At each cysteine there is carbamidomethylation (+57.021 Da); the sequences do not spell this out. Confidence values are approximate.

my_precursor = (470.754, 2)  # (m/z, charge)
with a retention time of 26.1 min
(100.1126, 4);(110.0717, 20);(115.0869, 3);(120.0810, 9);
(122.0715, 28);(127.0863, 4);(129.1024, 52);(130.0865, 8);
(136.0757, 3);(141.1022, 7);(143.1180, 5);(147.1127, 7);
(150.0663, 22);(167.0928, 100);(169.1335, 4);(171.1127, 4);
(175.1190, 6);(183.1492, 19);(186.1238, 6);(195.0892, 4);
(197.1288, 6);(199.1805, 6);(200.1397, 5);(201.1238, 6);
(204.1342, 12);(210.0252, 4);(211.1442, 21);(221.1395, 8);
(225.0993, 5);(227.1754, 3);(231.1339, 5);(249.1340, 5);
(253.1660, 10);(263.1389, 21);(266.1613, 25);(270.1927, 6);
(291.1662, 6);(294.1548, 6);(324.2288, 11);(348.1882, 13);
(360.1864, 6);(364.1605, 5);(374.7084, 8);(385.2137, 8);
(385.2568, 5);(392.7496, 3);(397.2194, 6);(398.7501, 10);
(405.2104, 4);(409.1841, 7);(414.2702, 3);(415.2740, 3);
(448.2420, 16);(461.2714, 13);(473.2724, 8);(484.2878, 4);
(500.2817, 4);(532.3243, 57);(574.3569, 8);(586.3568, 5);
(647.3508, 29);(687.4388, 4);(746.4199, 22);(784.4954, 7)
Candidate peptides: none found
Observed mass: 939.493 Da

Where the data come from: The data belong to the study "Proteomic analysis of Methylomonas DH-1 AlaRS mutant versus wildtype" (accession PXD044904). The sample analysed here came from Methylomonas sp. Conditions of this sample: strain: DH-1; material: cells; medium: nitrate mineral salts medium with 20% methane. Proteins were subjected to digestion with trypsin. Spectra from Q Exactive Plus, fragmentation method HCD.